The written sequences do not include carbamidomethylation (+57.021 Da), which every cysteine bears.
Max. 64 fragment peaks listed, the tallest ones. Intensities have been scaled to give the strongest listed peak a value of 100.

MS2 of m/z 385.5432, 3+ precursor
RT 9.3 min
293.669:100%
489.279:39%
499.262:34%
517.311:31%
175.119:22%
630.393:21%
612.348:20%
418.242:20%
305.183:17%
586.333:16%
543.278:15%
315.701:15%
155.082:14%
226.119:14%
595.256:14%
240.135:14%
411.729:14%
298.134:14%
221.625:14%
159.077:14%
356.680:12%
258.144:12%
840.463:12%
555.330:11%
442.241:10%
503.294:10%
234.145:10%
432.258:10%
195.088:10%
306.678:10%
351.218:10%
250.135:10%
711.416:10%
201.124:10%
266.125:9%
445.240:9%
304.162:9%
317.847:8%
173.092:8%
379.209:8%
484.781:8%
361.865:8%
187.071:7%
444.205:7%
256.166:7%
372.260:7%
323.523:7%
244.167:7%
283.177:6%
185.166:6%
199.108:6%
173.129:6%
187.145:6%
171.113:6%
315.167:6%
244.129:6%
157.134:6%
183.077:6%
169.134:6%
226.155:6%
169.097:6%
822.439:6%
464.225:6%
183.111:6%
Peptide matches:
* ADKEVLGHASK	0.99
Mods: none
Molecular formula: C49H83N15O17
Precursor error: -1.2 ppm
Explained intensity: 31%
Bond coverage: 9 of 10
Precursor neutral mass: 1153.608 Da
Residues whose order the peaks leave open: S10-K11
Fragment matches:
a2 159.077
b2 187.071
y4^2 221.625
y2 234.145
y5^2 250.135
int(GHA) 266.125
y3 305.183
y6^2 306.678
b3 315.167
y9^3 323.523
y10^3 361.865
int(LGHA) 379.209
y8-H2O^2 411.729
y4 442.241
b4 444.205
y9^2 484.781
y5 499.262
b5 543.278
y6 612.348
y7 711.416
y8 840.463

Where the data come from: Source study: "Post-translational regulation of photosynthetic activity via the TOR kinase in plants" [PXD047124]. The sample was sourced from Nicotiana benthamiana. Sample details: material: leaf; treatment: vehicle (DMSO). Cleavage enzyme: trypsin. For these measurements the instrument was Q Exactive and fragmentation was done by HCD.